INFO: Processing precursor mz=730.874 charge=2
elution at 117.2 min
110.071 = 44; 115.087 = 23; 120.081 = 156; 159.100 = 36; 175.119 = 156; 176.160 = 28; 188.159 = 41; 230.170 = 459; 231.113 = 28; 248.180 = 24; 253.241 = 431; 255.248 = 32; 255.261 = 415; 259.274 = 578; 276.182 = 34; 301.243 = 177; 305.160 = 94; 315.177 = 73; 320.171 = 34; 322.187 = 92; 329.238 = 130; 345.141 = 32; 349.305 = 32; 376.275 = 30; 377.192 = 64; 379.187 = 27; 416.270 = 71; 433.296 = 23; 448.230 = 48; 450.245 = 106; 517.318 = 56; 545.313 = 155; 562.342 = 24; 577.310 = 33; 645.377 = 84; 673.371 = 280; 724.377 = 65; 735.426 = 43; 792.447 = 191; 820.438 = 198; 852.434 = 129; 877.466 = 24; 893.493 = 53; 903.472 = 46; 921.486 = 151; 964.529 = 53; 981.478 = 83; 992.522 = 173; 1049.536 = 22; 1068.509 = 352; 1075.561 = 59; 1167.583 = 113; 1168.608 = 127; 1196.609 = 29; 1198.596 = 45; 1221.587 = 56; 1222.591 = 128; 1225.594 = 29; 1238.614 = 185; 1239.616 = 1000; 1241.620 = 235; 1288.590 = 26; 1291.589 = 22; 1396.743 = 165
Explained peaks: 120.081 is immonium F; 175.119 is y1; 230.170 is tag ion; 301.243 is a1; 305.160 is y2-17; 322.187 is y2; 329.238 is b1; 345.141 is int SEQ; 416.270 is b2; 517.318 is a3; 545.313 is b3; 577.310 is y5-64; 645.377 is a4; 673.371 is b4; 724.377 is y6-64; 792.447 is a5; 820.438 is b5; 852.434 is y7-64; 893.493 is a6; 903.472 is b6-18; 921.486 is b6; 964.529 is a7; 981.478 is y8-64; 992.522 is b7; 1068.509 is y9-64; 1075.561 is b8-64
Proposed sequence: (tmt)-VSEQFTAM(ox)FR 99%
Monoisotopic mass: 1459.7332 Da
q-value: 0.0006
Measured neutral mass: 1459.733 Da
Order not fixed by the main ion series: none

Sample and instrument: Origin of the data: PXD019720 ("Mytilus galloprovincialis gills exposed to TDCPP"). Source organism: Mytilus galloprovincialis. Conditions of this sample: run type: fraction series; material: gills; mixed conditions: control, solvent control (acetone) and TDCPP 10 µg/L at 7 and 28 days; extract: high pH reversed-phase peptide fraction; fraction: fraction 7. Enzyme used for proteolysis: trypsin. Data were collected on LTQ Orbitrap Elite.